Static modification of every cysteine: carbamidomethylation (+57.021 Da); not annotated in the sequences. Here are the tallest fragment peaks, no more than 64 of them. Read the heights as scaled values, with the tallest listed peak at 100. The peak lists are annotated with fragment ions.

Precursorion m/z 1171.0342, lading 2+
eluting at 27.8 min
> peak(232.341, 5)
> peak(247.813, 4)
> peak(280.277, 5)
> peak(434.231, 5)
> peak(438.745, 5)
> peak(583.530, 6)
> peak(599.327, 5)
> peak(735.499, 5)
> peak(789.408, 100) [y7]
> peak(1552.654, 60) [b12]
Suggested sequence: FCGPNRVNHYFCDM(ox)APVIK
Chance of being right: 0.60
Could also be: none
Measured neutral mass: 2340.054 Da

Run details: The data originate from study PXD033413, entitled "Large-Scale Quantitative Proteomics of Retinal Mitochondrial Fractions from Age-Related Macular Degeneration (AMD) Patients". Organism(s): Homo sapiens. Experimental condition: material: retinal pigment epithelium, organelle-enriched fraction; clinical group: no AMD (Minnesota Grading System stage 1). For digestion, trypsin was used. Note that the instrument was Orbitrap Fusion Lumos.